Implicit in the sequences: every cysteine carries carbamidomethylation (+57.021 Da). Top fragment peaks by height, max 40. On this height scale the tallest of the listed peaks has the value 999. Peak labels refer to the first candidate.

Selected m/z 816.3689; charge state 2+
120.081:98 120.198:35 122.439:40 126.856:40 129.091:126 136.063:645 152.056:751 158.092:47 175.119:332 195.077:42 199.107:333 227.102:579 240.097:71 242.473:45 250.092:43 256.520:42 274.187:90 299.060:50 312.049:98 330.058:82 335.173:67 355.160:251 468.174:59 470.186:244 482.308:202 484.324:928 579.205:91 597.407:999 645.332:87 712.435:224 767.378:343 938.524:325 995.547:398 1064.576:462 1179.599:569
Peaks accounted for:
- y1, 175.119
- y2, 274.187
- y4, 484.324
- y5, 597.407
- y6, 712.435
- y8, 938.524
- y9, 995.547
- b2, 227.102
- b3, 355.160
- b4, 470.186
- y1-NH3, 158.092
- y10-H3PO4, 1064.576
- y11-H3PO4, 1179.599
- a2, 199.107
- precursor-H3PO4++, 767.378
Leading candidate: PEQDS(+79.97)GPEDLPLVR
Confidence: 99%
Modifications: phosphorylation on S5 | Molecular formula: C66H107N18O28P | Calculated mass: 1630.7240 Da | Precursor error: -0.5 ppm | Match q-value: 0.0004 | Protein's organism: Homo sapiens | Precursor neutral mass: 1630.723 Da | Peptide ends: one end was not made by the enzyme | Order taken from the database: P1-E2, P7-E8, P11-L12

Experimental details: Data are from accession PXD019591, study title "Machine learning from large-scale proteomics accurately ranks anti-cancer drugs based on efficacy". Organism: Homo sapiens. Urea lysis, trypsin digestion, Oasis HLB desalting, TiO2 phosphopeptide enrichment; LC-MS/MS on Dionex UltiMate 3000 with Q Exactive Plus, 60 min gradient, data-dependent HCD acquisition. Sample details: material: cancer cell line. Peptides were generated by digestion with trypsin. MS used: Q Exactive Plus.